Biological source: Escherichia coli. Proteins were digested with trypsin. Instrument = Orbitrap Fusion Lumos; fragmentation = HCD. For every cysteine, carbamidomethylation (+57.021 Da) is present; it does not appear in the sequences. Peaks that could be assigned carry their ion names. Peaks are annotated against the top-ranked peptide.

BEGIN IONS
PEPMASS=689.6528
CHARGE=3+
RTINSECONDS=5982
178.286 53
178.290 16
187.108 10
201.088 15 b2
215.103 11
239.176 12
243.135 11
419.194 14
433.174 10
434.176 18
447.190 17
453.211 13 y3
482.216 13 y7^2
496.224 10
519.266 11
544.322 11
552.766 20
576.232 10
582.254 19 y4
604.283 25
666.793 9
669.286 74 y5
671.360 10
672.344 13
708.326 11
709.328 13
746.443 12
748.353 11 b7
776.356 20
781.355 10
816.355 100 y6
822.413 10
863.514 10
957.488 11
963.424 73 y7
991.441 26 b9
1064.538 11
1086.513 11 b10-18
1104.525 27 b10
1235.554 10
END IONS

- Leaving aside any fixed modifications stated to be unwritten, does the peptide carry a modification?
  No.

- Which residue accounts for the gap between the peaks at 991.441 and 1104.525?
  A residue mass of 113.084, that of leucine or isoleucine (L/I), matches the observed gap of 113.084.

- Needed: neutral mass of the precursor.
  Result 2065.937 Da; calc: (m/z − 1.00728) × 3.

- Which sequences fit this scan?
  #1 EAAESLFENLFFSEDRY (near certain, 99%)

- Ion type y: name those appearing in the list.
  y3, y4, y5, y6 and y7.

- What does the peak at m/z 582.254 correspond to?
  You are looking at y4 at m/z 582.254, which corresponds to the last 4 residues (EDRY), charge 1+.

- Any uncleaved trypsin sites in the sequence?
  1 (after R16).

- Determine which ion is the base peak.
  Identity of m/z 816.355: y6 - the last 6 residues (FSEDRY), charge 1+.